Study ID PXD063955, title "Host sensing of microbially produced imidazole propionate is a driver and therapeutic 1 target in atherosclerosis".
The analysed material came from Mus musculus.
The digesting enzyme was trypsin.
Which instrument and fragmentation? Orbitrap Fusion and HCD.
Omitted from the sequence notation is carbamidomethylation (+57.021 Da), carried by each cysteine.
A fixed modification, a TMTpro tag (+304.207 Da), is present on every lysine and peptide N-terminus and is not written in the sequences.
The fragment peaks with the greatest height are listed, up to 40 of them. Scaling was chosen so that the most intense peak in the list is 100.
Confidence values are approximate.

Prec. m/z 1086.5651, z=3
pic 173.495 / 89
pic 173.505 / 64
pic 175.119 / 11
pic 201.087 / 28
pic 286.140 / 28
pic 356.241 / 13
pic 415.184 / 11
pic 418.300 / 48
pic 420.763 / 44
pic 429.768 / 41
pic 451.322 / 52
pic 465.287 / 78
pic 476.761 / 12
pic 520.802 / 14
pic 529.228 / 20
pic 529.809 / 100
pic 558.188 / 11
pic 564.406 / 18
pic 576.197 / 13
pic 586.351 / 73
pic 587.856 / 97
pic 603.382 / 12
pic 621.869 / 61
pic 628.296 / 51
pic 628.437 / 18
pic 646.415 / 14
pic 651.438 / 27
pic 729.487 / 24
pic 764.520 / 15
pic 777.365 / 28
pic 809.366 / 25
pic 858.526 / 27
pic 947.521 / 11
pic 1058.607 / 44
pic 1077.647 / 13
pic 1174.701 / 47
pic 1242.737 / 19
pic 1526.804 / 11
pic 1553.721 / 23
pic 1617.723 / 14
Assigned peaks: y1 175.119; y14 1617.723; y14^2 809.366; b1 418.300; b3 628.437; b4 729.487; b5 858.526; b7 1058.607; b9 1242.737; y14-CH4SO 1553.721; y14-CH4SO^2 777.365
Best hit: LPLTEAELALIATPPEDSDM(ox)ASLQQQR
ID confidence: 90%
Modifications: oxidation on M20 | Calculated mass: 3256.6822 Da | Mass error: -2.7 ppm | Share of listed intensity explained: 21% | Backbone bonds with an ion: 8 of 26 | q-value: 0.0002 | Species: Mus musculus | Precursor neutral mass: 3256.673 Da | Order taken from the database: P2-L3, A6-E7, L8-A9, L10-T13, P14-Q26